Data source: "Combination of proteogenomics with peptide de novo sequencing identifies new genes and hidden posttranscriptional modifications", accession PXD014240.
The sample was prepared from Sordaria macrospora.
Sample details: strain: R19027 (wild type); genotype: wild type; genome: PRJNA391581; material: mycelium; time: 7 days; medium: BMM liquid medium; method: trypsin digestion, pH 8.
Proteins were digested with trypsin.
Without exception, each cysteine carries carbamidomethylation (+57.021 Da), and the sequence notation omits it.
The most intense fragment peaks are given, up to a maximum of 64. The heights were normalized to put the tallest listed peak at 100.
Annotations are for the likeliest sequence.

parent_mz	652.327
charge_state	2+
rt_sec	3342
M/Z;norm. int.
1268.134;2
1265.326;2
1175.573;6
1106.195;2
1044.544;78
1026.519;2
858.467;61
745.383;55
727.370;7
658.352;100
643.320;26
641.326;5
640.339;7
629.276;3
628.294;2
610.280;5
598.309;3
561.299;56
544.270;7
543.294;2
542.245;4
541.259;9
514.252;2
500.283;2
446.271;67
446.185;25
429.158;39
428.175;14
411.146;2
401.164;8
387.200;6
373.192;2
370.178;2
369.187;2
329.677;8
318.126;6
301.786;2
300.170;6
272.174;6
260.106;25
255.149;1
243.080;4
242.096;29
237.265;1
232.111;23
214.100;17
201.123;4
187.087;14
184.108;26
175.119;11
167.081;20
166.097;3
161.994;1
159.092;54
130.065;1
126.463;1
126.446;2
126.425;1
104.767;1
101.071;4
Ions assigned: 175.12 [y1 +R] | 446.27 [y4 +GTI] | 561.30 [y5 +N[Deamidated]] | 658.35 [y6 +P] | 329.68 [y6(2+)] | 745.38 [y7 +S] | 373.19 [y7(2+)] | 858.47 [y8 +L] | 1044.54 [y9 +W] | 260.11 [b2 +QM] | 446.19 [b3 +W] | 544.27 [y5-NH3] | 640.34 [y6-H2O] | 641.33 [y6-NH3] | 727.37 [y7-H2O] | 242.10 [b2-H2O] | 243.08 [b2-NH3] | 428.18 [b3-H2O] | 429.16 [b3-NH3] | 541.26 [b4-H2O] | 542.25 [b4-NH3] | 628.29 [b5-H2O] | 629.28 [b5-NH3] | 101.07 [a1] | 232.11 [a2] | 643.32 [prec-H2O(2+)] | 201.12 [LS internal] | 272.17 [WL-CO internal] | 300.17 [WL internal] | 318.13 [MW internal] | 387.20 [WLS internal] | 159.09 [imm W]
Proposed peptide: QMWLSPN[Deamidated]GTIR, 0.99
PTMs: deamidation on N7
Elemental formula: C57H90N16O17S
Intensity explained: 85%
Bond coverage: 7 of 10
Protein: Isocitrate dehydrogenase [NADP] (SMACR_06282, A0A8S8ZWI8)
Order taken from the database: Q1-M2, G8-I10